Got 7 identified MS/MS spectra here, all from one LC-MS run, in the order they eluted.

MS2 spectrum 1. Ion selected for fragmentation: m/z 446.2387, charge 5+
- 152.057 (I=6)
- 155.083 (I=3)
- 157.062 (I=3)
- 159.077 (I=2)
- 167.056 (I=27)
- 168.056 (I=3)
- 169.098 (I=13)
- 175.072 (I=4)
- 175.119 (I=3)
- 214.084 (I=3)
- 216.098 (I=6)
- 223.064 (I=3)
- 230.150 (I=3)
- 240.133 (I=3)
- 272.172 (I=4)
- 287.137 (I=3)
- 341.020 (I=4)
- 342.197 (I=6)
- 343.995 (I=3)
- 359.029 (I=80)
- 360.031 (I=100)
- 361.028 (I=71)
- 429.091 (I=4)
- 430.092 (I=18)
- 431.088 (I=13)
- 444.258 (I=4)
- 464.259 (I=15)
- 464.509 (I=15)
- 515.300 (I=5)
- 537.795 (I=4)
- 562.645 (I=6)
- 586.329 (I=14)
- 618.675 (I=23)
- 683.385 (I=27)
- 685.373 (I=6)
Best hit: SSGAAPASTKAETKEKPAAATPR, strong
Molecular formula: C93H159N29O34 | Calculated monoisotopic mass: 2226.1604 Da | Precursor mass error: -1.5 ppm | Protein: GcrA cell cycle regulator (SPO0956, Q5LUU6) | Neutral mass: 2226.157 Da
Annotation:
- 152.057 (I=6) [?]
- 155.083 (I=3) [?]
- 157.062 (I=3) [b2-H2O]
- 159.077 (I=2) [?]
- 167.056 (I=27) [?]
- 168.056 (I=3) [?]
- 169.098 (I=13) [?]
- 175.072 (I=4) [b2]
- 175.119 (I=3) [y1]
- 214.084 (I=3) [b3-H2O]
- 216.098 (I=6) [int. SGA]
- 223.064 (I=3) [?]
- 230.150 (I=3) [?]
- 240.133 (I=3) [int. AAP]
- 272.172 (I=4) [y2]
- 287.137 (I=3) [int. SGAA]
- 341.020 (I=4) [?]
- 342.197 (I=6) [y7^2]
- 343.995 (I=3) [?]
- 359.029 (I=80) [?]
- 360.031 (I=100) [?]
- 361.028 (I=71) [?]
- 429.091 (I=4) [?]
- 430.092 (I=18) [?]
- 431.088 (I=13) [?]
- 444.258 (I=4) [y4]
- 464.259 (I=15) [?]
- 464.509 (I=15) [?]
- 515.300 (I=5) [y5]
- 537.795 (I=4) [?]
- 562.645 (I=6) [y16^3]
- 586.329 (I=14) [y6]
- 618.675 (I=23) [y18^3]
- 683.385 (I=27) [y7]
- 685.373 (I=6) [y13^2]

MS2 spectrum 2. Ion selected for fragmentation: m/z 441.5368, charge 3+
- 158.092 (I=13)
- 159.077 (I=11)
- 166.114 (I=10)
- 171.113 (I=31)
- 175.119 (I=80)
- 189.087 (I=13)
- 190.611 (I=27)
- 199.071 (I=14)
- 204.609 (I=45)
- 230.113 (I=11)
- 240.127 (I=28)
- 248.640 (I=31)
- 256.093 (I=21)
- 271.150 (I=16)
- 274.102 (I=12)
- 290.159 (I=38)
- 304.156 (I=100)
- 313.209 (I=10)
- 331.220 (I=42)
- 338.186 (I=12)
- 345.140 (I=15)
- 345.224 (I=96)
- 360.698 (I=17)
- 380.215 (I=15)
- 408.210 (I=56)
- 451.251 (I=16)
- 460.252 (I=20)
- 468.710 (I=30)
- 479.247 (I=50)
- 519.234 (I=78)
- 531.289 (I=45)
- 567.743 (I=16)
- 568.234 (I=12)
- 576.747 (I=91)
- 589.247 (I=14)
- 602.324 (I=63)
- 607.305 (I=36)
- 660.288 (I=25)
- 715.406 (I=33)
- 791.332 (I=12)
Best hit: AVDTGAMAC(cam)DRR, strong
Molecular formula: C50H87N19O19S2 | Calculated monoisotopic mass: 1321.5867 Da | Precursor mass error: +1.4 ppm | Protein: Alkylphosphonate utilization protein PhnI (phnI, Q5LW72) | Neutral mass: 1321.589 Da
Annotation:
- 158.092 (I=13) [y1-NH3]
- 159.077 (I=11) [?]
- 166.114 (I=10) [y2^2]
- 171.113 (I=31) [b2]
- 175.119 (I=80) [y1]
- 189.087 (I=13) [?]
- 190.611 (I=27) [?]
- 199.071 (I=14) [?]
- 204.609 (I=45) [?]
- 230.113 (I=11) [int. TGA]
- 240.127 (I=28) [?]
- 248.640 (I=31) [?]
- 256.093 (I=21) [int. DTG-H2O]
- 271.150 (I=16) [?]
- 274.102 (I=12) [int. DTG]
- 290.159 (I=38) [?]
- 304.156 (I=100) [?]
- 313.209 (I=10) [y2-H2O]
- 331.220 (I=42) [y2]
- 338.186 (I=12) [?]
- 345.140 (I=15) [int. DTGA]
- 345.224 (I=96) [?]
- 360.698 (I=17) [?]
- 380.215 (I=15) [?]
- 408.210 (I=56) [?]
- 451.251 (I=16) [?]
- 460.252 (I=20) [?]
- 468.710 (I=30) [y8^2]
- 479.247 (I=50) [?]
- 519.234 (I=78) [y9^2]
- 531.289 (I=45) [?]
- 567.743 (I=16) [y10-H2O^2]
- 568.234 (I=12) [y10-NH3^2]
- 576.747 (I=91) [y10^2]
- 589.247 (I=14) [y4-NH3]
- 602.324 (I=63) [?]
- 607.305 (I=36) [?]
- 660.288 (I=25) [y5-NH3]
- 715.406 (I=33) [?]
- 791.332 (I=12) [y6-NH3]
Apparently also in the isolation window: RNHAQLAADGIR, charge 3, m/z 441.24; its peaks: 271.150 = b2, 345.224 = y3, 408.210 = b3, 460.252 = y4, 479.247 = b4, 531.289 = y5, 602.324 = y6, 607.305 = b5, 715.406 = y7

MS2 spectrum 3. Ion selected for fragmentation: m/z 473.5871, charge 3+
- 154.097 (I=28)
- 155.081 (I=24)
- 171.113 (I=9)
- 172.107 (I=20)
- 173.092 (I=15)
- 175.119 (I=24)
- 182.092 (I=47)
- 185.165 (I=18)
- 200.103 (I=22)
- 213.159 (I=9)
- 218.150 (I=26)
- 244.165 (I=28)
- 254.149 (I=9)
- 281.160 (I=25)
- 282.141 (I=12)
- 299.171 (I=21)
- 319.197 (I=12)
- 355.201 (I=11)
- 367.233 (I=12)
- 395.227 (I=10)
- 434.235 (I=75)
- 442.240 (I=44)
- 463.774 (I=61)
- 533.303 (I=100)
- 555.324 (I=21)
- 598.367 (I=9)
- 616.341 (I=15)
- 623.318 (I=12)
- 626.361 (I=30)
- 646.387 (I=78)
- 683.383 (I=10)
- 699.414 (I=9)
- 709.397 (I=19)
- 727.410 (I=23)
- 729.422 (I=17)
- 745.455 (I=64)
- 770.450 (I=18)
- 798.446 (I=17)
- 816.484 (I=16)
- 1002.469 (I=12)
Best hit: AETTSTVISEPKR, strong
Molecular formula: C59H103N17O23 | Calculated monoisotopic mass: 1417.7413 Da | Precursor mass error: -1.3 ppm | Protein: Efflux transporter, RND family, MFP subunit (SPO2331, Q5LR01) | Neutral mass: 1417.739 Da
Annotation:
- 154.097 (I=28) [?]
- 155.081 (I=24) [?]
- 171.113 (I=9) [?]
- 172.107 (I=20) [?]
- 173.092 (I=15) [a2]
- 175.119 (I=24) [y1]
- 182.092 (I=47) [?]
- 185.165 (I=18) [?]
- 200.103 (I=22) [?]
- 213.159 (I=9) [?]
- 218.150 (I=26) [?]
- 244.165 (I=28) [?]
- 254.149 (I=9) [?]
- 281.160 (I=25) [?]
- 282.141 (I=12) [?]
- 299.171 (I=21) [?]
- 319.197 (I=12) [?]
- 355.201 (I=11) [?]
- 367.233 (I=12) [?]
- 395.227 (I=10) [?]
- 434.235 (I=75) [?]
- 442.240 (I=44) [?]
- 463.774 (I=61) [?]
- 533.303 (I=100) [?]
- 555.324 (I=21) [?]
- 598.367 (I=9) [?]
- 616.341 (I=15) [y5]
- 623.318 (I=12) [?]
- 626.361 (I=30) [?]
- 646.387 (I=78) [?]
- 683.383 (I=10) [?]
- 699.414 (I=9) [?]
- 709.397 (I=19) [?]
- 727.410 (I=23) [?]
- 729.422 (I=17) [y6]
- 745.455 (I=64) [?]
- 770.450 (I=18) [?]
- 798.446 (I=17) [?]
- 816.484 (I=16) [?]
- 1002.469 (I=12) [?]
Apparently also in the isolation window: RGIDLATAK, charge 2, m/z 472.78; its peaks: 218.150 = y2, 319.197 = y3, 442.240 = b4, 555.324 = b5, 626.361 = b6, 727.410 = b7, 798.446 = b8

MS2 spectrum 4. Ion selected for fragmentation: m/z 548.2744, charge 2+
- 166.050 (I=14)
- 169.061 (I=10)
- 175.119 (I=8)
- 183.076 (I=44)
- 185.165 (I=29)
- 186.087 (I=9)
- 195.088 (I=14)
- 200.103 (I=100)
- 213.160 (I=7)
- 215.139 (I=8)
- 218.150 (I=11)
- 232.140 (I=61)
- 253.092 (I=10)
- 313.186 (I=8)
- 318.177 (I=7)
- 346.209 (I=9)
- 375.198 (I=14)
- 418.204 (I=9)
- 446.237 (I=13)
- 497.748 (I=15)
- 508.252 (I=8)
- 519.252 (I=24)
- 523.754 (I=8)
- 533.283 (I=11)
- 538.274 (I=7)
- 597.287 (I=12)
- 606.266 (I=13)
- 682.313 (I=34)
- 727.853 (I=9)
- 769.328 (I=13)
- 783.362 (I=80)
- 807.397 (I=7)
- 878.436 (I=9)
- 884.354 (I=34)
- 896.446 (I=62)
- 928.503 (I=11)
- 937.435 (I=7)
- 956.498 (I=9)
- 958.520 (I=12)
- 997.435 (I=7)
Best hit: AQITYTADGR, very strong
Molecular formula: C46H74N14O17 | Calculated monoisotopic mass: 1094.5356 Da | Precursor mass error: -1.3 ppm | Protein: AsmA family protein (SPO0945, Q5LUV7) | Neutral mass: 1094.534 Da
Annotation:
- 166.050 (I=14) [?]
- 169.061 (I=10) [?]
- 175.119 (I=8) [y1]
- 183.076 (I=44) [b2-NH3]
- 185.165 (I=29) [?]
- 186.087 (I=9) [?]
- 195.088 (I=14) [?]
- 200.103 (I=100) [b2]
- 213.160 (I=7) [?]
- 215.139 (I=8) [int. IT]
- 218.150 (I=11) [?]
- 232.140 (I=61) [y2]
- 253.092 (I=10) [?]
- 313.186 (I=8) [b3]
- 318.177 (I=7) [?]
- 346.209 (I=9) [?]
- 375.198 (I=14) [?]
- 418.204 (I=9) [y4]
- 446.237 (I=13) [?]
- 497.748 (I=15) [?]
- 508.252 (I=8) [?]
- 519.252 (I=24) [y5]
- 523.754 (I=8) [?]
- 533.283 (I=11) [?]
- 538.274 (I=7) [?]
- 597.287 (I=12) [?]
- 606.266 (I=13) [?]
- 682.313 (I=34) [y6]
- 727.853 (I=9) [?]
- 769.328 (I=13) [?]
- 783.362 (I=80) [y7]
- 807.397 (I=7) [?]
- 878.436 (I=9) [y8-H2O]
- 884.354 (I=34) [?]
- 896.446 (I=62) [y8]
- 928.503 (I=11) [?]
- 937.435 (I=7) [?]
- 956.498 (I=9) [?]
- 958.520 (I=12) [?]
- 997.435 (I=7) [?]

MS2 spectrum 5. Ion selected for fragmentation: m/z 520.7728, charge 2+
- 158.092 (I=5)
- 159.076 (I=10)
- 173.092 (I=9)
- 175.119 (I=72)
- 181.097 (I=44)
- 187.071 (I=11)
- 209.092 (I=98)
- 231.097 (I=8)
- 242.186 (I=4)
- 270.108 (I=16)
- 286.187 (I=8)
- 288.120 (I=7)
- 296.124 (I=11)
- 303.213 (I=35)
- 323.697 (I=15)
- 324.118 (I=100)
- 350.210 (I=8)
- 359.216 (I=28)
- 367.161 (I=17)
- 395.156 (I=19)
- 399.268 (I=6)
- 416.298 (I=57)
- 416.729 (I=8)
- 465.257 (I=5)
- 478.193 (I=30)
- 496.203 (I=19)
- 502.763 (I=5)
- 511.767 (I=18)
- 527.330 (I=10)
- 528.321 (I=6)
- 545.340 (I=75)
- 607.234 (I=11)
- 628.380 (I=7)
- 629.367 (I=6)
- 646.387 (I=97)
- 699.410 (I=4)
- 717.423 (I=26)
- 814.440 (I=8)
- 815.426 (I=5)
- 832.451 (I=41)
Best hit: (pyro)-QPDATELKR, very strong
Molecular formula: C44H73N13O16 | Calculated monoisotopic mass: 1039.5298 Da | Precursor mass error: +1.2 ppm | Protein: NAD(P) transhydrogenase subunit alpha (pntA, Q5LPM8) | Neutral mass: 1039.531 Da
Annotation:
- 158.092 (I=5) [y1-NH3]
- 159.076 (I=10) [int. DA-CO]
- 173.092 (I=9) [int. AT]
- 175.119 (I=72) [y1]
- 181.097 (I=44) [a2]
- 187.071 (I=11) [int. DA]
- 209.092 (I=98) [b2]
- 231.097 (I=8) [int. TE]
- 242.186 (I=4) [int. LK]
- 270.108 (I=16) [int. DAT-H2O]
- 286.187 (I=8) [y2-NH3]
- 288.120 (I=7) [int. DAT]
- 296.124 (I=11) [a3]
- 303.213 (I=35) [y2]
- 323.697 (I=15) [y5^2]
- 324.118 (I=100) [b3]
- 350.210 (I=8) [y6-H2O^2]
- 359.216 (I=28) [y6^2]
- 367.161 (I=17) [a4]
- 395.156 (I=19) [b4]
- 399.268 (I=6) [y3-NH3]
- 416.298 (I=57) [y3]
- 416.729 (I=8) [y7^2]
- 465.257 (I=5) [y8^2]
- 478.193 (I=30) [b5-H2O]
- 496.203 (I=19) [b5]
- 502.763 (I=5) [?]
- 511.767 (I=18) [parent-H2O^2]
- 527.330 (I=10) [y4-H2O]
- 528.321 (I=6) [?]
- 545.340 (I=75) [y4]
- 607.234 (I=11) [b6-H2O]
- 628.380 (I=7) [y5-H2O]
- 629.367 (I=6) [y5-NH3]
- 646.387 (I=97) [y5]
- 699.410 (I=4) [y6-H2O]
- 717.423 (I=26) [y6]
- 814.440 (I=8) [y7-H2O]
- 815.426 (I=5) [y7-NH3]
- 832.451 (I=41) [y7]

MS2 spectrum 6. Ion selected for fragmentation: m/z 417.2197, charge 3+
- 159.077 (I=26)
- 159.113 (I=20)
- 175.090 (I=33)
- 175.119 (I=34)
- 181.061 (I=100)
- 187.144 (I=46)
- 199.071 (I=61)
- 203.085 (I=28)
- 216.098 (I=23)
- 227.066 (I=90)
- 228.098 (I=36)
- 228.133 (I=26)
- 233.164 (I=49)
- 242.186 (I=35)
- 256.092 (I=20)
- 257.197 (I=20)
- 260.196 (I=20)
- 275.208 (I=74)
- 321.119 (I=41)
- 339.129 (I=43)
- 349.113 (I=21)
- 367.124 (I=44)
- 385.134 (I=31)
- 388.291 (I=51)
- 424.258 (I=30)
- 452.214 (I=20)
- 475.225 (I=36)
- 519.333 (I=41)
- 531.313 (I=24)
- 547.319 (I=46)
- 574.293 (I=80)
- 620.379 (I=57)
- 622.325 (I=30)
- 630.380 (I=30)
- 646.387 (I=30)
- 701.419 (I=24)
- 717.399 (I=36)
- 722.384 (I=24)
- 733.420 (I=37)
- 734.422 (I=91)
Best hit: EDGTLNTMIKK, very strong
Molecular formula: C52H92N14O19S | Calculated monoisotopic mass: 1248.6384 Da | Precursor mass error: -0.9 ppm | Protein: His/Glu/Gln/Arg/opine family ABC transporter, periplasmic His/Glu/Gln/Arg/opine family-binding protein (SPO1306, Q5LTV6) | Neutral mass: 1248.637 Da
Annotation:
- 159.077 (I=26) [?]
- 159.113 (I=20) [?]
- 175.090 (I=33) [?]
- 175.119 (I=34) [?]
- 181.061 (I=100) [?]
- 187.144 (I=46) [?]
- 199.071 (I=61) [?]
- 203.085 (I=28) [?]
- 216.098 (I=23) [?]
- 227.066 (I=90) [b2-H2O]
- 228.098 (I=36) [?]
- 228.133 (I=26) [?]
- 233.164 (I=49) [?]
- 242.186 (I=35) [?]
- 256.092 (I=20) [?]
- 257.197 (I=20) [y2-H2O]
- 260.196 (I=20) [?]
- 275.208 (I=74) [y2]
- 321.119 (I=41) [?]
- 339.129 (I=43) [?]
- 349.113 (I=21) [?]
- 367.124 (I=44) [?]
- 385.134 (I=31) [b4-H2O]
- 388.291 (I=51) [y3]
- 424.258 (I=30) [y7^2]
- 452.214 (I=20) [?]
- 475.225 (I=36) [?]
- 519.333 (I=41) [y4]
- 531.313 (I=24) [?]
- 547.319 (I=46) [?]
- 574.293 (I=80) [?]
- 620.379 (I=57) [y5]
- 622.325 (I=30) [?]
- 630.380 (I=30) [?]
- 646.387 (I=30) [?]
- 701.419 (I=24) [?]
- 717.399 (I=36) [y6-NH3]
- 722.384 (I=24) [?]
- 733.420 (I=37) [?]
- 734.422 (I=91) [y6]

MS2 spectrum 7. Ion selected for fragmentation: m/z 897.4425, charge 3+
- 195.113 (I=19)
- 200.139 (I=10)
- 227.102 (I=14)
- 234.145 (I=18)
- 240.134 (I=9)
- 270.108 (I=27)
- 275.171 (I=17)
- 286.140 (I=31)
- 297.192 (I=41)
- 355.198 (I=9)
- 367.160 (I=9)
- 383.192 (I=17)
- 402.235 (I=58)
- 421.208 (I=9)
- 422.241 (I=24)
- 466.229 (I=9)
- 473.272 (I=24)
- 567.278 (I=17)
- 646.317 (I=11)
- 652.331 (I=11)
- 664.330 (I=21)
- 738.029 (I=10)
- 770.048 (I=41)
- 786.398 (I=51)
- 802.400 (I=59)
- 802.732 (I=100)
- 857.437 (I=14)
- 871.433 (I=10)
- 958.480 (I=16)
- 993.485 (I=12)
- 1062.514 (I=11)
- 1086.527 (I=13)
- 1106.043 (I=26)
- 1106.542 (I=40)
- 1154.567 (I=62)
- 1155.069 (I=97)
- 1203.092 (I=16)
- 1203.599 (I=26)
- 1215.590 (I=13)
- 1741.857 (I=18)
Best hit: GDLPPPEAATPETAKEQTAPSEAPAKS, strong
Molecular formula: C115H184N30O44 | Calculated monoisotopic mass: 2689.3083 Da | Precursor mass error: -1.0 ppm | Protein: Acetyl-coenzyme A carboxylase carboxyl transferase subunit beta (accD, Q5LLV4) | Neutral mass: 2689.306 Da
Annotation:
- 195.113 (I=19) [?]
- 200.139 (I=10) [?]
- 227.102 (I=14) [?]
- 234.145 (I=18) [y2]
- 240.134 (I=9) [int. APA]
- 270.108 (I=27) [?]
- 275.171 (I=17) [?]
- 286.140 (I=31) [b3]
- 297.192 (I=41) [int. PAK]
- 355.198 (I=9) [a4]
- 367.160 (I=9) [?]
- 383.192 (I=17) [b4]
- 402.235 (I=58) [y4]
- 421.208 (I=9) [int. PPPE]
- 422.241 (I=24) [?]
- 466.229 (I=9) [int. PPEAA]
- 473.272 (I=24) [y5]
- 567.278 (I=17) [int. PPEAAT]
- 646.317 (I=11) [?]
- 652.331 (I=11) [?]
- 664.330 (I=21) [?]
- 738.029 (I=10) [?]
- 770.048 (I=41) [?]
- 786.398 (I=51) [y8]
- 802.400 (I=59) [y24^3]
- 802.732 (I=100) [y24^3 isotope]
- 857.437 (I=14) [y9]
- 871.433 (I=10) [y17^2]
- 958.480 (I=16) [y10]
- 993.485 (I=12) [?]
- 1062.514 (I=11) [?]
- 1086.527 (I=13) [?]
- 1106.043 (I=26) [y22^2]
- 1106.542 (I=40) [y22^2 isotope]
- 1154.567 (I=62) [y23^2]
- 1155.069 (I=97) [y23^2 isotope]
- 1203.092 (I=16) [y24^2]
- 1203.599 (I=26) [y24^2 isotope]
- 1215.590 (I=13) [y12]
- 1741.857 (I=18) [y17]

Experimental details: Species in the dataset: Alteromonas macleodii and Ruegeria pomeroyi DSS-3. Recorded for this sample: strain: DSS-3; material: cells; medium: acetate. Digestion was done with trypsin. These spectra were measured on Orbitrap Fusion.